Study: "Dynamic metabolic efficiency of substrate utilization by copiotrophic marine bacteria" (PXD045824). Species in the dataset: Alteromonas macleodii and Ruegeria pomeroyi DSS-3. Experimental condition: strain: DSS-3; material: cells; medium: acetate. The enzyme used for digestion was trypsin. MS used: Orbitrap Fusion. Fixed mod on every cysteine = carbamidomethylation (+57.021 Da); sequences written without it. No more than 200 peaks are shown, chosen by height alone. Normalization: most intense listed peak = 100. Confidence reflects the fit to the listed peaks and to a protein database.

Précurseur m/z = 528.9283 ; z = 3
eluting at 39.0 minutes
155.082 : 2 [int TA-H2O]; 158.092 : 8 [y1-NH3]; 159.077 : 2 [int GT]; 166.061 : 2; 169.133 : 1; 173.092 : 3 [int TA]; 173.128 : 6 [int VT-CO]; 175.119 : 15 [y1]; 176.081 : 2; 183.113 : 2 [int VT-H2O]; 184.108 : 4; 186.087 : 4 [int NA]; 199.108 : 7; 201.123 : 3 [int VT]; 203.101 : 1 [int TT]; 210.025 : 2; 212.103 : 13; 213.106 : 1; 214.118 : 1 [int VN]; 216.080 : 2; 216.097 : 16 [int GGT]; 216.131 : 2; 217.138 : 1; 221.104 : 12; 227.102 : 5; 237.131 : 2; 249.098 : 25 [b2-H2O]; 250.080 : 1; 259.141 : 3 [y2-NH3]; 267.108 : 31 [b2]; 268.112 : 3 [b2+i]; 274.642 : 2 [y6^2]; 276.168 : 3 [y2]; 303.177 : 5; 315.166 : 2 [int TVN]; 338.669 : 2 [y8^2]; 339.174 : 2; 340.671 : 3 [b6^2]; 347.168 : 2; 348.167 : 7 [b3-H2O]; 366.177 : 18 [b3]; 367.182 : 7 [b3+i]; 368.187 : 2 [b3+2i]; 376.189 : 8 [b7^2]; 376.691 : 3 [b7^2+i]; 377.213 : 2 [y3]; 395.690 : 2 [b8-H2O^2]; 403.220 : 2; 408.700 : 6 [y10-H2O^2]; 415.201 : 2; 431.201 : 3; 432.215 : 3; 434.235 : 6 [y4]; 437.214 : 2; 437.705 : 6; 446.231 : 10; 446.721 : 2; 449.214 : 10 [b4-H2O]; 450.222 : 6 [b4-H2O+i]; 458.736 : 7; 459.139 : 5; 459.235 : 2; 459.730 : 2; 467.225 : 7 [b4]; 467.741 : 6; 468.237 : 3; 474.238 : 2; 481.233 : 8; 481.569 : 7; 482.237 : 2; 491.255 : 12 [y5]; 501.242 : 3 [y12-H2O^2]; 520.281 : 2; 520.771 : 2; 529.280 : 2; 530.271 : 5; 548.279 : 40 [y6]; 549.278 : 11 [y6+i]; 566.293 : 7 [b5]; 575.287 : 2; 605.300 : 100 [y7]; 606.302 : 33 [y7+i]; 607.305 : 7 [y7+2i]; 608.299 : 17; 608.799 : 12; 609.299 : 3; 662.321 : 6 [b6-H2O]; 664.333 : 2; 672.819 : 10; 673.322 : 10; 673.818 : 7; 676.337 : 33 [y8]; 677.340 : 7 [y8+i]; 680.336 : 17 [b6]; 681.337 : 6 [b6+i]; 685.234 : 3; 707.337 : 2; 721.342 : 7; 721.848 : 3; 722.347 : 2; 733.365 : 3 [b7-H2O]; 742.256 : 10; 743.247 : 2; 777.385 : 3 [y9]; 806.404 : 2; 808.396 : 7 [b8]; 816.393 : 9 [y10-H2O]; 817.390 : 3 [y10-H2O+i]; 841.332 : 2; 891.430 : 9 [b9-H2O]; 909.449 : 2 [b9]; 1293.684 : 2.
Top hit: EHVTVNAGTAGGGGTTR
Match probability: 0.99
PTMs: none
Formula: C63H105N23O25
Monoisotopic mass: 1583.7652 Da
Precursor mass error: -1.3 ppm
Explained intensity: 68%
Cleavages seen: 15 of 16
Organism: Ruegeria pomeroyi
Precursor neutral mass: 1583.763 Da